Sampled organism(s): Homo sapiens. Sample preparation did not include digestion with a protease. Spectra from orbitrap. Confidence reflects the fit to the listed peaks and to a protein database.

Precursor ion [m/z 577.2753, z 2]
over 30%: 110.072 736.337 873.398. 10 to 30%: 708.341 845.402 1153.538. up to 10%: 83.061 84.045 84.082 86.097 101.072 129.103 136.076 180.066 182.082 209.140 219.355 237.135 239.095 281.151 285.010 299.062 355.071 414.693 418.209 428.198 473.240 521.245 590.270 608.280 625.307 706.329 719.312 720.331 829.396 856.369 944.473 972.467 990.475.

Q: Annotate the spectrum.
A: immonium Q-NH3 (84.05), immonium Q (101.07), immonium H (110.07), immonium Y (136.08), y_1 (182.08), internal HV-CO (209.14), internal HV (237.14), y_2 (281.15), y_3 (418.21), b_7-H2O++ (428.20), b_4 (521.25), b_5-H2O (590.27), b_5 (608.28), a_6 (708.34), b_6-NH3 (719.31), b_6 (736.34), a_7 (845.40), b_7-NH3 (856.37), b_7 (873.40), a_8 (944.47), b_8 (972.47), prec (1153.54)

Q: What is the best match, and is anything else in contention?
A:
  RSNYSQHVY	confident, 99%

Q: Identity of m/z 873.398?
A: At m/z 873.398: b_7, corresponding to the first 7 residues (RSNYSQH), charge 1+.